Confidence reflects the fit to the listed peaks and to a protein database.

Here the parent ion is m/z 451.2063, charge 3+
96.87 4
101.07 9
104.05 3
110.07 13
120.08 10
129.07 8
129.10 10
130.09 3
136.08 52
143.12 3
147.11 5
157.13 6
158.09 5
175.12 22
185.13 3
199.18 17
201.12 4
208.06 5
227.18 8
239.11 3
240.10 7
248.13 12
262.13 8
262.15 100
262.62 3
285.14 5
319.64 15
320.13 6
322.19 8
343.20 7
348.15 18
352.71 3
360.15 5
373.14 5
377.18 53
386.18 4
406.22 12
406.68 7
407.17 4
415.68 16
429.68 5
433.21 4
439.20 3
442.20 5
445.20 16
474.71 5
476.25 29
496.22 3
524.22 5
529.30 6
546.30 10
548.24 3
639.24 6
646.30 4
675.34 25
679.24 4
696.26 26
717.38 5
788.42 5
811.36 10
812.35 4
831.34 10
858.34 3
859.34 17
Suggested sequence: QQFHDGYVN(deam)SR - confident
PTMs: deamidation on N9
Precursor error: +1.3 ppm
Bond coverage: 7 of 10
Stretches of unproven order: D5-Y7
Annotated peaks:
96.87 4 ?
101.07 9 a1
104.05 3 ?
110.07 13 imm(H)
120.08 10 imm(F)
129.07 8 ?
129.10 10 ?
130.09 3 ?
136.08 52 imm(Y)
143.12 3 ?
147.11 5 ?
157.13 6 ?
158.09 5 y1-NH3
175.12 22 y1
185.13 3 ?
199.18 17 ?
201.12 4 ?
208.06 5 ?
227.18 8 ?
239.11 3 b2-H2O
240.10 7 b2-NH3
248.13 12 ?
262.13 8 b4-H2O^2
262.15 100 y2
262.62 3 ?
285.14 5 internal FH
319.64 15 b5-H2O^2
320.13 6 ?
322.19 8 ?
343.20 7 ?
348.15 18 b6-H2O^2
352.71 3 ?
360.15 5 y3-NH3
373.14 5 ?
377.18 53 y3
386.18 4 b3-H2O
406.22 12 ?
406.68 7 ?
407.17 4 ?
415.68 16 ?
429.68 5 b7-H2O^2
433.21 4 ?
439.20 3 ?
442.20 5 ?
445.20 16 precursor-H2O^3
474.71 5 y8^2
476.25 29 y4
496.22 3 ?
524.22 5 b4-NH3
529.30 6 ?
546.30 10 ?
548.24 3 y9^2
639.24 6 ?
646.30 4 ?
675.34 25 ?
679.24 4 ?
696.26 26 ?
717.38 5 ?
788.42 5 ?
811.36 10 y7
812.35 4 ?
831.34 10 ?
858.34 3 ?
859.34 17 b7-NH3

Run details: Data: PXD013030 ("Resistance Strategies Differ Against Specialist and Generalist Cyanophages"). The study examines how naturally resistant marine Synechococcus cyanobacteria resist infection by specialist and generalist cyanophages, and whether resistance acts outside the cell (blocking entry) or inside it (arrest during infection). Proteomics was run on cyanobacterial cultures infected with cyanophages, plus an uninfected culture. Sample conditions: organism: Synechococcus; treatment: cyanophage infection. For digestion, trypsin was used. Peptides were fragmented with HCD and the spectra were recorded on Q Exactive.